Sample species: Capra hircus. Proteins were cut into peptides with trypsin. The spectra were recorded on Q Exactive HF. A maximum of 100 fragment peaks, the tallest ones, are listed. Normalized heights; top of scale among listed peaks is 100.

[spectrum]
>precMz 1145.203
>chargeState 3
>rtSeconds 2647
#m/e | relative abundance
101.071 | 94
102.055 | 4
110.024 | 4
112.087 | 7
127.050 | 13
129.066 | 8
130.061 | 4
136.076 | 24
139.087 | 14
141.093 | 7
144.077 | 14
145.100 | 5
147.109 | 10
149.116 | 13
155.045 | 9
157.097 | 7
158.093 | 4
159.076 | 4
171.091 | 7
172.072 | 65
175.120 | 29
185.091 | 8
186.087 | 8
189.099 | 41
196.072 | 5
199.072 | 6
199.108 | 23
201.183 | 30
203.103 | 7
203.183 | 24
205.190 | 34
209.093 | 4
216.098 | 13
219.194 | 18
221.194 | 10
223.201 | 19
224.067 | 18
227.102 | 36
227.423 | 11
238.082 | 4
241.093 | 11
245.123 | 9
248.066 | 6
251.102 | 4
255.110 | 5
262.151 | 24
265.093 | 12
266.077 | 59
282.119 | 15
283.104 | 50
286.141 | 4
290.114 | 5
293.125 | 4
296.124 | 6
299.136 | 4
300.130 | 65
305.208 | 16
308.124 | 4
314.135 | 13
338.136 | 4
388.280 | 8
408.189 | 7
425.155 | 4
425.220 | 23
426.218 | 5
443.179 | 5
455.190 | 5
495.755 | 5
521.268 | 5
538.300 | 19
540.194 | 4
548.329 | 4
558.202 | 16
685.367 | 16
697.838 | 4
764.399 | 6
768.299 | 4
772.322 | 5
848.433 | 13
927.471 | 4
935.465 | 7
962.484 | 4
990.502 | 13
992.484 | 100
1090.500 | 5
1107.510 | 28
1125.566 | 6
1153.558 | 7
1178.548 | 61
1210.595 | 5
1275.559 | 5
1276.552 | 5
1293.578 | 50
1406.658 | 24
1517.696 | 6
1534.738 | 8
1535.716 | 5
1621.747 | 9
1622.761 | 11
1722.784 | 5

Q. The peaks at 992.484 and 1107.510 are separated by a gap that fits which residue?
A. The gap is 115.026, which matches aspartate (D), residue mass 115.027.

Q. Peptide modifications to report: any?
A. Yes - an iTRAQ 8-plex tag on K9.

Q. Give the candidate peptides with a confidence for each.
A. NGQPESEDK[iTRAQ8plex]YGTTTSQLDADGSYFLYSR
Confidence: 99%
Competing matches: nothing close

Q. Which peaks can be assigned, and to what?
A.
| m/z | ion |
|---|---|
| 101.071 | imm(Q) |
| 102.055 | imm(E) |
| 112.087 | imm(R-NH3) |
| 136.076 | imm(Y) |
| 144.077 | a2 |
| 155.045 | b2-NH3 |
| 158.093 | y1-NH3 |
| 159.076 | internal GT |
| 172.072 | b2 |
| 175.120 | y1 |
| 185.091 | internal TT-H2O |
| 186.087 | internal GQ |
| 199.108 | internal PE-CO |
| 203.103 | internal TT |
| 209.093 | internal PE-H2O |
| 216.098 | internal SQ |
| 227.102 | internal PE |
| 245.123 | y2-NH3 |
| 251.102 | internal SY |
| 262.151 | y2 |
| 282.119 | b3-H2O |
| 283.104 | b3-NH3 |
| 290.114 | internal GSY-H2O |
| 296.124 | internal PES-H2O |
| 300.130 | b3 |
| 308.124 | internal GSY |
| 314.135 | internal PES |
| 408.189 | y3-NH3 |
| 425.220 | y3 |
| 443.179 | internal PESE |
| 455.190 | internal GSYF |
| 521.268 | y4-NH3 |
| 538.300 | y4 |
| 558.202 | internal PESED |
| 685.367 | y5 |
| 848.433 | y6 |
| 935.465 | y7 |
| 990.502 | internal PESEDK[iTRAQ8plex] |
| 992.484 | y8 |
| 1107.510 | y9 |
| 1178.548 | y10 |
| 1275.559 | y11-H2O |
| 1276.552 | y11-NH3 |
| 1293.578 | y11 |
| 1406.658 | y12 |
| 1517.696 | y13-NH3 |
| 1621.747 | y14 |
| 1622.761 | y26-H2O^2 |
| 1722.784 | y15 |